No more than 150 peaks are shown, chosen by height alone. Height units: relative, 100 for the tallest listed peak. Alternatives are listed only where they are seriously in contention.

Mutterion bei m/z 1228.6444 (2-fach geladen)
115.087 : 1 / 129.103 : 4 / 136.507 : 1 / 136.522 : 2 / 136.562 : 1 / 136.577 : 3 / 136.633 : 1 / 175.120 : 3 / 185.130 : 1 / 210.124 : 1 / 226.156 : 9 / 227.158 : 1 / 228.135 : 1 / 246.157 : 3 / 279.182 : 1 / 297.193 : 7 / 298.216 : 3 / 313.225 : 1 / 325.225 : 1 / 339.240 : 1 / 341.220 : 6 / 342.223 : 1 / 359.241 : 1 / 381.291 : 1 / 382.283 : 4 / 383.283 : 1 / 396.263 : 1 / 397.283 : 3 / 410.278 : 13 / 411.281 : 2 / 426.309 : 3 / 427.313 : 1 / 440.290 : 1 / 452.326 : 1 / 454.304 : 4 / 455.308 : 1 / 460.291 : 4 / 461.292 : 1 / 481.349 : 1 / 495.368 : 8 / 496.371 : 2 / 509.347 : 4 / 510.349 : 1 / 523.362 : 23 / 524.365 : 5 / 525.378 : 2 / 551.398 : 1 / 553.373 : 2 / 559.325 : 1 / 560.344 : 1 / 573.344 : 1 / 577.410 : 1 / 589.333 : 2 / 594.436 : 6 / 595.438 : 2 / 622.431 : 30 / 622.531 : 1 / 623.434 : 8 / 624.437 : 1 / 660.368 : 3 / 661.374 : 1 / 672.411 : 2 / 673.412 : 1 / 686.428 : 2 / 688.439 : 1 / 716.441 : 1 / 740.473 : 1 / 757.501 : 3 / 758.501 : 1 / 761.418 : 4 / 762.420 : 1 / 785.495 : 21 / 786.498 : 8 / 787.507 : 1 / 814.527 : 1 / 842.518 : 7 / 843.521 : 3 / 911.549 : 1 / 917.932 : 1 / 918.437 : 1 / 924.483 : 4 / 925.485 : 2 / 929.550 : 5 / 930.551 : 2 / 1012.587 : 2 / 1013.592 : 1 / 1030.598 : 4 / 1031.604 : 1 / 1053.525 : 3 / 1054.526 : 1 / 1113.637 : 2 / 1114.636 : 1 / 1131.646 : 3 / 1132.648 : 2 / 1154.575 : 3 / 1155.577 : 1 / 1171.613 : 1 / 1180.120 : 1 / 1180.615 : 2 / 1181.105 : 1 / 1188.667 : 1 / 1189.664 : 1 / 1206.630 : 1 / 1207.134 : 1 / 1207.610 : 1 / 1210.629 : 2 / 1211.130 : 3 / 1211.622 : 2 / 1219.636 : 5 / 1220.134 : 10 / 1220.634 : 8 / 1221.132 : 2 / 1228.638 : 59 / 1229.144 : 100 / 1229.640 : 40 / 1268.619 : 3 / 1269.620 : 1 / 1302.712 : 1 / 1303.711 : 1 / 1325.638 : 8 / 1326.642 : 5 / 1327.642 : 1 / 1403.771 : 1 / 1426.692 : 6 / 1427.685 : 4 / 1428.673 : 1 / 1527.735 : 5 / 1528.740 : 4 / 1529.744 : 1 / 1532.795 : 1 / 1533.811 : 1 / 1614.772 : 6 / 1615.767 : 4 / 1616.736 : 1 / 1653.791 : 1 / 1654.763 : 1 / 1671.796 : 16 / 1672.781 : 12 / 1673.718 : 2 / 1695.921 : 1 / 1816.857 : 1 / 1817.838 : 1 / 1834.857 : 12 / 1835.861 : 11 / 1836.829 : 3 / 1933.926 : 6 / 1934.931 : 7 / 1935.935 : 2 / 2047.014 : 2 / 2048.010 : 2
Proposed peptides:
  PKALIVYGSTTGNTEYTAETIAR (99%)
Molecular formula: C108H174N28O37
Theoretical neutral mass: 2455.2595 Da
Backbone bonds with an ion: 22 of 22
Protein match: Flavodoxin (DVU_2680, P00323)
Protein positions: 2-24
Organism: Nitratidesulfovibrio vulgaris
Order not fixed by the main ion series: none
Fragment matches: 175.120 [y1] | 185.130 [int(AL)] | 226.156 [b2] | 227.158 [b2 iso1] | 246.157 [y2] | 279.182 [b3-H2O] | 297.193 [b3] | 298.216 [int(ALI)] | 313.225 [int(KAL)] | 359.241 [y3] | 382.283 [a4] | 383.283 [a4 iso1] | 397.283 [int(ALIV)] | 410.278 [b4] | 411.281 [b4 iso1] | 426.309 [int(KALI)] | 427.313 [int(KALI) iso1] | 460.291 [y4] | 461.292 [y4 iso1] | 495.368 [a5] | 496.371 [a5 iso1] | 523.362 [b5] | 524.365 [b5 iso1] | 589.333 [y5] | 594.436 [a6] | 595.438 [a6 iso1] | 622.431 [b6] | 623.434 [b6 iso1] | 624.437 [b6 iso2] | 660.368 [y6] | 661.374 [y6 iso1] | 757.501 [a7] | 758.501 [a7 iso1] | 761.418 [y7] | 762.420 [y7 iso1] | 785.495 [b7] | 786.498 [b7 iso1] | 787.507 [b7 iso2] | 814.527 [a8] | 842.518 [b8] | 843.521 [b8 iso1] | 917.932 [y17 2+] | 918.437 [y17 2+ iso1] | 924.483 [y8] | 925.485 [y8 iso1] | 929.550 [b9] | 930.551 [b9 iso1] | 1012.587 [b10-H2O] | 1013.592 [b10-H2O iso1] | 1030.598 [b10] | 1031.604 [b10 iso1] | 1053.525 [y9] | 1054.526 [y9 iso1] | 1113.637 [b11-H2O] | 1114.636 [b11-H2O iso1] | 1131.646 [b11] | 1132.648 [b11 iso1] | 1154.575 [y10] | 1155.577 [y10 iso1] | 1171.613 [y22-NH3 2+] | 1180.120 [y22 2+] | 1180.615 [y22 2+ iso1] | 1188.667 [b12] | 1189.664 [b12 iso1] | 1219.636 [precursor-H2O 2+] | 1220.134 [precursor-NH3 2+] | 1220.634 [precursor-NH3 2+ iso1] | 1221.132 [precursor-NH3 2+ iso2] | 1228.638 [precursor 2+] | 1229.144 [precursor 2+ iso1] | 1229.640 [precursor 2+ iso2] | 1268.619 [y11] | 1269.620 [y11 iso1] | 1302.712 [b13] | 1303.711 [b13 iso1] | 1325.638 [y12] | 1326.642 [y12 iso1] | 1327.642 [y12 iso2] | 1403.771 [b14] | 1426.692 [y13] | 1427.685 [y13 iso1] | 1527.735 [y14] | 1528.740 [y14 iso1] | 1529.744 [y14 iso2] | 1532.795 [b15] | 1533.811 [b15 iso1] | 1614.772 [y15] | 1615.767 [y15 iso1] | 1653.791 [y16-H2O] | 1654.763 [y16-NH3] | 1671.796 [y16] | 1816.857 [y17-H2O] | 1817.838 [y17-NH3] | 1834.857 [y17] | 1835.861 [y17 iso1] | 1933.926 [y18] | 1934.931 [y18 iso1] | 1935.935 [y18 iso2] | 2047.014 [y19] | 2048.010 [y19 iso1]

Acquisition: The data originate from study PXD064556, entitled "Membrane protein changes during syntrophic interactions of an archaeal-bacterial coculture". Species listed for the study: Nitratidesulfovibrio vulgaris str. Hildenborough and Methanococcus maripaludis S2. Sample details: material: whole cells; medium: CCMA medium, anaerobic, 37 °C; time: stationary phase. Enzymatic digestion was performed using trypsin. MS/MS on Orbitrap Exploris 480, fragmentation by HCD.